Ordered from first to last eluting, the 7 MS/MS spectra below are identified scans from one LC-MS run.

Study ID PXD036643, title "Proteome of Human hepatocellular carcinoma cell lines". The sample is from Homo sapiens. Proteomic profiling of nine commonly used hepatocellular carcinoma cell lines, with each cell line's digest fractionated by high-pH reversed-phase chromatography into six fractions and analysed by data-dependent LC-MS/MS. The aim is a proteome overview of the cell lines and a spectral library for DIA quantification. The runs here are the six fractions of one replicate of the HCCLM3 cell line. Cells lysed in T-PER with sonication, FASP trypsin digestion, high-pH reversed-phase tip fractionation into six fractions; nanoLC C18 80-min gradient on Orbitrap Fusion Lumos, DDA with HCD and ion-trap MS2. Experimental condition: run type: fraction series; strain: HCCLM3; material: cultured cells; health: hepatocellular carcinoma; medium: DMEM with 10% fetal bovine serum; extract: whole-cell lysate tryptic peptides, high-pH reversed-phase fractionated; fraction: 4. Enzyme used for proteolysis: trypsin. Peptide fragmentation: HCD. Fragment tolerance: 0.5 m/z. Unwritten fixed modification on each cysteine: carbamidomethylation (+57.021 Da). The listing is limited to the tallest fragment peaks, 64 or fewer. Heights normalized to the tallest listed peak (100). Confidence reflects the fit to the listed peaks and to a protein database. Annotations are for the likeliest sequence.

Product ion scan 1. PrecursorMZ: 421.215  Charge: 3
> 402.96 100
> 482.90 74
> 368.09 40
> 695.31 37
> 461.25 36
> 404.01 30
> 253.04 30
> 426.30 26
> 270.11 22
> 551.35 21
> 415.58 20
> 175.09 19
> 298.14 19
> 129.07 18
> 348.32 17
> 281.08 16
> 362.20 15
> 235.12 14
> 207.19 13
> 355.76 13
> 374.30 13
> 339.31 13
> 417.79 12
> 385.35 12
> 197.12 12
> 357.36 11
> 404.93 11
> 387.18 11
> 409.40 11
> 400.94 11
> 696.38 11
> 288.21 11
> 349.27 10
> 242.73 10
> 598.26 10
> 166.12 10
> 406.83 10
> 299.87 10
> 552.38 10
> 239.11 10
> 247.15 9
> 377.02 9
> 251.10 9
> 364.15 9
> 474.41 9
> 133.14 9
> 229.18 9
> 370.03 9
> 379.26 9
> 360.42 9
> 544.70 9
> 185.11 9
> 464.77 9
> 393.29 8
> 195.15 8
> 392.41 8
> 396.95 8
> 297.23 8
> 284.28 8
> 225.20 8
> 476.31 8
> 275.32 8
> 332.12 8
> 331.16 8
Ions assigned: y1 at 175.09, y3 at 374.30, y4 at 461.25, y5 at 598.26, y5++ at 299.87, y6 at 695.31, y6++ at 348.32, y7++ at 426.30, y8++ at 482.90, y9++ at 551.35, y9+++ at 368.09, b2 at 298.14, b4++ at 284.28, a2 at 270.11, y6 isotope at 696.38
Call: CHLRPHSQAR
Probability: 99%
From protein: Signal peptide, CUB and EGF-like domain-containing protein 1 (SCUBE1, Q8IWY4)
Protein positions: 497-506

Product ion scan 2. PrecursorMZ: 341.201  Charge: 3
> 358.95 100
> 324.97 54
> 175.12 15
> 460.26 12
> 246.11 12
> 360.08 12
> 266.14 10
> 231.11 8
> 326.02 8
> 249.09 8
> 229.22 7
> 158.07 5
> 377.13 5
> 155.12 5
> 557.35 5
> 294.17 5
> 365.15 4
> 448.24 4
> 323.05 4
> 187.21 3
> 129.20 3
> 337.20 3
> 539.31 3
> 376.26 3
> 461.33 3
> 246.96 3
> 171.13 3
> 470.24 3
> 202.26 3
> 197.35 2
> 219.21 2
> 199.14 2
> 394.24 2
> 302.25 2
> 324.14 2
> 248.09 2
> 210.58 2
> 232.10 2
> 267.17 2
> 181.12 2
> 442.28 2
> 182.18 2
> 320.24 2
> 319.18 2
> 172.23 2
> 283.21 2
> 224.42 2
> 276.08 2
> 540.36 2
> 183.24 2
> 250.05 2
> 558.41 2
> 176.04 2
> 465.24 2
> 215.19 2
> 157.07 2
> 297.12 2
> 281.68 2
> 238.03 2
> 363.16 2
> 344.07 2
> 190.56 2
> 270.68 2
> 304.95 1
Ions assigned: y1 at 175.12, y2 at 246.11, y4 at 460.26, y5 at 557.35, b2 at 266.14, b3 at 394.24, y1-NH3 at 158.07, b2-NH3 at 249.09, b3-NH3 at 377.13, y4 isotope at 461.33, y5 isotope at 558.41
Call: KHQAPTIAR
Probability: 99%
From protein: Dolichol kinase (DOLK, Q9UPQ8)
Protein positions: 329-337

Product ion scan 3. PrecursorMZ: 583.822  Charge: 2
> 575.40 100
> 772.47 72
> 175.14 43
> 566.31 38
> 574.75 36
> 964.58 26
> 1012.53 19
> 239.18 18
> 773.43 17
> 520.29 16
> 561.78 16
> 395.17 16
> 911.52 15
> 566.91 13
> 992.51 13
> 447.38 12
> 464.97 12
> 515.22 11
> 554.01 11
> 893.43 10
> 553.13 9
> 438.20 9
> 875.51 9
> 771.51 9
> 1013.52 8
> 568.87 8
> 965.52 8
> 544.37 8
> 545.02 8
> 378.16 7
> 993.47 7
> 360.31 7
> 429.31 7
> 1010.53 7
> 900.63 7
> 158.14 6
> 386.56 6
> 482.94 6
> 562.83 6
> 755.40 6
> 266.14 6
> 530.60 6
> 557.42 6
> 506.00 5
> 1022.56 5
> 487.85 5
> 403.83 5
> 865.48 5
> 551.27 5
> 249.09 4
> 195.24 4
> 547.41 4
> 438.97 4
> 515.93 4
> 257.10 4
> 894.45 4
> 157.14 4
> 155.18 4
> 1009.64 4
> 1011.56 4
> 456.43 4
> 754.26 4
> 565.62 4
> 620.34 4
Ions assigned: y1 at 175.14, y5 at 547.41, y7 at 772.47, y8++ at 464.97, y9++ at 515.22, b2 at 239.18, b3 at 395.17, b5 at 620.34, b8 at 893.43, b8++ at 447.38, b9 at 992.51, y1-H2O at 157.14, y1-NH3 at 158.14, y2-NH3 at 257.10, y7-NH3 at 755.40, y8-NH3 at 911.52, y9-NH3 at 1012.53, b3-NH3 at 378.16, b8-H2O at 875.51, a8 at 865.48, a9 at 964.58, precursor-H2O++ at 574.75, y7 isotope at 773.43, b8 isotope at 894.45, b9 isotope at 993.47, y9-NH3 isotope at 1013.52
Call: HTRPQVSSVR
Probability: 99%
From protein: Thymidine kinase 2, mitochondrial (TK2, O00142)
Protein positions: 121-130

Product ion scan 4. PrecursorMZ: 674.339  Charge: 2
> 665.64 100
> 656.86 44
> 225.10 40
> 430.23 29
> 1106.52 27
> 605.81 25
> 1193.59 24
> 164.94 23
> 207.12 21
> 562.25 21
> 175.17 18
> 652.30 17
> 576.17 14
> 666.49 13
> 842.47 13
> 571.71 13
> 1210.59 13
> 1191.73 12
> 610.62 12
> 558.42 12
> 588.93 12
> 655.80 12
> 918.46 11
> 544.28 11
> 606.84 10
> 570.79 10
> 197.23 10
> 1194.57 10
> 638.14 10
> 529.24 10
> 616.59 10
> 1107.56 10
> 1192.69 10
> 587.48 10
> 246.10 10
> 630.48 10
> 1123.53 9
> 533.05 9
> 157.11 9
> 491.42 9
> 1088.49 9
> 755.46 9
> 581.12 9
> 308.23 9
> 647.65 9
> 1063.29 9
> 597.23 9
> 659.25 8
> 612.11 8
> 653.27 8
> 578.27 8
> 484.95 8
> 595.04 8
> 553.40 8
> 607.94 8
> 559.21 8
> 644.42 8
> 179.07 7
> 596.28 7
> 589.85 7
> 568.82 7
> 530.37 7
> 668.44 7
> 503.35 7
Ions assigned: y1 at 175.17, y4 at 430.23, y10 at 1123.53, y10++ at 562.25, y11 at 1210.59, y11++ at 605.81, b2 at 225.10, b5 at 576.17, b8 at 918.46, b11++ at 587.48, y1-H2O at 157.11, y6-NH3 at 668.44, y8-NH3 at 842.47, y10-NH3 at 1106.52, y10-H2O++ at 553.40, y11-NH3 at 1193.59, b2-H2O at 207.12, a2 at 197.23, precursor-H2O++ at 665.64, y10-NH3 isotope at 1107.56, y11-NH3 isotope at 1194.57
Call: HSTYSSVRPASR
Probability: 90%
From protein: Cytospin-B (SPECC1, Q5M775)
Protein positions: 868-879

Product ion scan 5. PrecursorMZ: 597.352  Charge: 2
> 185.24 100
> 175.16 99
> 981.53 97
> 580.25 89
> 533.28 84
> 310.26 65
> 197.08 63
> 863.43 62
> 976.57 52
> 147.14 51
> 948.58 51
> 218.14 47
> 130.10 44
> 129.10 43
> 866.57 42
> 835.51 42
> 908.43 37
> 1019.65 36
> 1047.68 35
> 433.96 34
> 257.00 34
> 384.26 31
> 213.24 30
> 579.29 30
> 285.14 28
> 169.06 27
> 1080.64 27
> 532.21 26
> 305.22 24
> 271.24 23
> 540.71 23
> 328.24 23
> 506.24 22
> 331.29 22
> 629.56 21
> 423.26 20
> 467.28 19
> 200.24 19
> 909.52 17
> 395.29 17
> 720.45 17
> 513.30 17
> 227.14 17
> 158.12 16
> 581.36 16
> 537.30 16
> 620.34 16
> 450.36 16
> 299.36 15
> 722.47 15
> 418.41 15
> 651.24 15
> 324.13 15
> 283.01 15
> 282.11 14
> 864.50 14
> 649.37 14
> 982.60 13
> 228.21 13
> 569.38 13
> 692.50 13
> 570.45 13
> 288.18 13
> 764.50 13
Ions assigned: y1 at 147.14, y2 at 218.14, y3 at 331.29, y8 at 866.57, y8++ at 433.96, y9 at 981.53, y10 at 1080.64, b2 at 213.24, b3 at 328.24, b8 at 863.43, b9 at 976.57, b10 at 1047.68, y1-H2O at 129.10, y2-H2O at 200.24, y4-H2O at 384.26, b3-H2O at 310.26, a2 at 185.24, a7 at 764.50, b8 isotope at 864.50, y9 isotope at 982.60
Call: LVDNRPPALAK
Probability: 99%
From protein: Transmembrane protein 131 (TMEM131, Q92545)
Protein positions: 1529-1539

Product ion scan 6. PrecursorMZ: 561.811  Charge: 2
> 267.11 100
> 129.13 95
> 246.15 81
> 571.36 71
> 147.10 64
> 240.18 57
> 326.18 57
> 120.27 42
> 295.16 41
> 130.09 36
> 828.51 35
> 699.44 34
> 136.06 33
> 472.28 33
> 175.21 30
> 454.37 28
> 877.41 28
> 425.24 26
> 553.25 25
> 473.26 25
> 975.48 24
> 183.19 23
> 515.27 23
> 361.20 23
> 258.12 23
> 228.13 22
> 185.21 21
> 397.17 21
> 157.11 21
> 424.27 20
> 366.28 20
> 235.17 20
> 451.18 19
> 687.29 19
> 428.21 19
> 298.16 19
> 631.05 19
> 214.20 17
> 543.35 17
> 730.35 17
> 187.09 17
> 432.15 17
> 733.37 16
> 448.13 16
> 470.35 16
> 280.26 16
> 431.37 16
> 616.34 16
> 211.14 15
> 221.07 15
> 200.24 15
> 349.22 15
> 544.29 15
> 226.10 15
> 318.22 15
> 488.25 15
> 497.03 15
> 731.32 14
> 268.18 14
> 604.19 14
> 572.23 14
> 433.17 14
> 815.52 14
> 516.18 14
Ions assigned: y1 at 147.10, y2 at 246.15, y3 at 361.20, y5 at 571.36, y6 at 699.44, y7 at 828.51, y8 at 975.48, y8++ at 488.25, b2 at 295.16, b3 at 424.27, b7 at 877.41, y1-H2O at 129.13, y2-H2O at 228.13, a2 at 267.11, y5 isotope at 572.23
Call: FFEKPIDVK
Probability: 99%
From protein: TBC1 domain family member 8B (TBC1D8B, Q0IIM8)
Protein positions: 1095-1103

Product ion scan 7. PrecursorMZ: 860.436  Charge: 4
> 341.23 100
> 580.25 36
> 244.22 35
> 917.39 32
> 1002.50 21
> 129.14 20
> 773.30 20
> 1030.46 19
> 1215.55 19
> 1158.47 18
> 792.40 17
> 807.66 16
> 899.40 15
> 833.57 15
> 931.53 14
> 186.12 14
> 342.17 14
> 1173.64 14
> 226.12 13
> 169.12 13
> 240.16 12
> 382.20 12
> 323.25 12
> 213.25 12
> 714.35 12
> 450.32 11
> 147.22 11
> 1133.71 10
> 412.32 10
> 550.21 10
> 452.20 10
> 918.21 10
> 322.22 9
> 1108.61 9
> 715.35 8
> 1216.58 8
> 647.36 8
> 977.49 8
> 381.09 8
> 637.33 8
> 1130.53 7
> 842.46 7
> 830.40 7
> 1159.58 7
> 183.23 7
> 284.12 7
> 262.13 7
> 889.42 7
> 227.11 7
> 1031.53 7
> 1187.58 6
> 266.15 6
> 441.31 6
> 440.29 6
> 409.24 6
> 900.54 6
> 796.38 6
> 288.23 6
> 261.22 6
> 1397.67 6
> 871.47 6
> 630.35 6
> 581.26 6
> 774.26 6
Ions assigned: y1 at 147.22, y2 at 244.22, y3 at 341.23, y4 at 412.32, y6 at 580.25, y8 at 792.40, y10 at 977.49, y12 at 1173.64, b7 at 773.30, b8 at 830.40, b9 at 917.39, b10 at 1030.46, b11 at 1158.47, b12 at 1215.55, b18++ at 931.53, b21++ at 1133.71, y1-H2O at 129.14, y2-H2O at 226.12, y3-H2O at 323.25, b3-H2O at 240.16, b9-H2O at 899.40, a6 at 630.35, a10 at 1002.50, a11 at 1130.53, a12 at 1187.58, a14 at 1397.67, y6 isotope at 581.26, b7 isotope at 774.26, b9-H2O isotope at 900.54, b9 isotope at 918.21, b10 isotope at 1031.53, b11 isotope at 1159.58, b12 isotope at 1216.58
Call: GSIDREDGSLQGPIGNQHIYQPVGKPDPAAPPK
Probability: 90%
From protein: Focal adhesion kinase 1 (PTK2, Q05397)
Protein positions: 842-874